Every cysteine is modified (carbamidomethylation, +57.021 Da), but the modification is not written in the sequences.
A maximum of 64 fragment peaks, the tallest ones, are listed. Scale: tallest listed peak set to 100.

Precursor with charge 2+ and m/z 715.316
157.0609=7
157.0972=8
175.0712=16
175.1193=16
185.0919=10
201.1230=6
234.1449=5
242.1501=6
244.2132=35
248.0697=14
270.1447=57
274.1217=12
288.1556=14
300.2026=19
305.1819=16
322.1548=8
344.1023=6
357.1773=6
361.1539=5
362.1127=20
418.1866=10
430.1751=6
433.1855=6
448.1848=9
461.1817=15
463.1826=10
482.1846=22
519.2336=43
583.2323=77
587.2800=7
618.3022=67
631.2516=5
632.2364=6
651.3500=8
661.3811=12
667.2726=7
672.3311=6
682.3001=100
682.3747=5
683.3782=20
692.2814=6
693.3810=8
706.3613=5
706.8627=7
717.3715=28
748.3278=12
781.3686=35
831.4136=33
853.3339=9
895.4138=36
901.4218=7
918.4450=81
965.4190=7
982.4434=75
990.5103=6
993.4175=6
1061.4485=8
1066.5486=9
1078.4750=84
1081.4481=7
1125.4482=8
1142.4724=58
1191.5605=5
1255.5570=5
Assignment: SSICSNVVTCM[Oxidation]R
Posterior probability: 99%
Next best: none close
Elemental formula: C54H96N18O21S3
Calculated monoisotopic mass: 1428.6160 Da
Bonds covered: 10 of 11
Order not fixed by the main ion series: none
Fragment ions:
y1+ +R 175.1193
y2+ +M[Oxidation] 322.1548
y3+ +C 482.1846
y4+ +T 583.2323
y5+ +V 682.3001
y6+ +V 781.3686
y7+ +N 895.4138
y8+ +S 982.4434
y9+ +C 1142.4724
y10+ +I 1255.5570
b2+ +SS 175.0712
b3+ +I 288.1556
b4+ +C 448.1848
b7+ +SNV 748.3278
y3-CH4SO+ 418.1866
y4-CH4SO+ 519.2336
y5-CH4SO+ 618.3022
y6-CH4SO+ 717.3715
y7-CH4SO+ 831.4136
y8-CH4SO+ 918.4450
y8-NH3+ 965.4190
y9-CH4SO+ 1078.4750
y9-NH3+ 1125.4482
y10-CH4SO+ 1191.5605
b2-H2O+ 157.0609
b3-H2O+ 270.1447
b4-H2O+ 430.1751
b6-H2O+ 631.2516
b6-NH3+ 632.2364
internal SI 201.1230
internal CS 248.0697
internal IC 274.1217
internal CSN-H2O 344.1023
internal SIC 361.1539
internal CSN 362.1127
internal CSNV 461.1817

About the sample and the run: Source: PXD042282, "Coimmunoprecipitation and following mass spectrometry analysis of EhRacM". Organism of origin: Entamoeba histolytica HM-1:IMSS. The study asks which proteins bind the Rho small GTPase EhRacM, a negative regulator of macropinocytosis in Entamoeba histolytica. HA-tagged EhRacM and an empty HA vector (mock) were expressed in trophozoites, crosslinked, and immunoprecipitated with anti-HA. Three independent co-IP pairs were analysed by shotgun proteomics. Recorded for this sample: strain: HM-1:IMSS; material: trophozoites; genotype: empty vector (pEhEx-HA mock); treatment: DSP crosslinking; medium: BIS medium; extract: anti-HA co-immunoprecipitation eluate. Protein digestion was performed with trypsin. Instrument of acquisition: Orbitrap Fusion Lumos.